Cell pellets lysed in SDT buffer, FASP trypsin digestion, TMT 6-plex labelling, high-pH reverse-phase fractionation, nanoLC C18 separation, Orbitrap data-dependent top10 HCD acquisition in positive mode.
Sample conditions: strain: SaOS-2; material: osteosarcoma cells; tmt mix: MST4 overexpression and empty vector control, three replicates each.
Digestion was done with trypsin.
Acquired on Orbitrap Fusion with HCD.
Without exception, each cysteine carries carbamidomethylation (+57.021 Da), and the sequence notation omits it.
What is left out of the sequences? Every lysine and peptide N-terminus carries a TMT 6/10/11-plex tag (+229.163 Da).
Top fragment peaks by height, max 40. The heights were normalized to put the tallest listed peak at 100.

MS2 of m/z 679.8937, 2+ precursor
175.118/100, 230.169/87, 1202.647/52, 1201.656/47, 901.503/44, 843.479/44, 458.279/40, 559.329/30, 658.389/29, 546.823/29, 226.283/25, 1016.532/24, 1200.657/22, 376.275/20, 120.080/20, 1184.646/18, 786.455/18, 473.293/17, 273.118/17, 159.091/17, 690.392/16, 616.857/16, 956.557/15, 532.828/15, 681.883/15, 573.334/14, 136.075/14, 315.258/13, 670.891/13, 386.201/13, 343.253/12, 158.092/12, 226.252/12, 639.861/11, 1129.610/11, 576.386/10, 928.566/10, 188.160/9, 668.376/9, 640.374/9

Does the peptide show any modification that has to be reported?
No, none.

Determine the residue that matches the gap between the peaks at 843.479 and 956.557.
Observed 113.078, residue mass 113.084, matched to leucine or isoleucine (L/I).

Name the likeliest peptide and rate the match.
LDTVQGILDR (confident, 99%)

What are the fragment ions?
175.12 = y1, 573.33 = y5, 901.50 = y8, 1016.53 = y9, 343.25 = b1, 458.28 = b2, 559.33 = b3, 658.39 = b4, 786.46 = b5, 843.48 = b6, 956.56 = b7, 158.09 = y1-NH3, 273.12 = y2-NH3, 386.20 = y3-NH3, 315.26 = a1, 928.57 = a7, 670.89 = prec-H2O^2, 230.17 = cleaved tag

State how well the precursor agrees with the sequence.
m/z calculated: 679.8957. Resulting error: -2.9 ppm.

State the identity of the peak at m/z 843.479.
The ion at m/z 843.479 is b6, corresponding to the first 6 residues (LDTVQG), charge 1+.

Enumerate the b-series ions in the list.
b1, b2, b3, b4, b5, b6 and b7.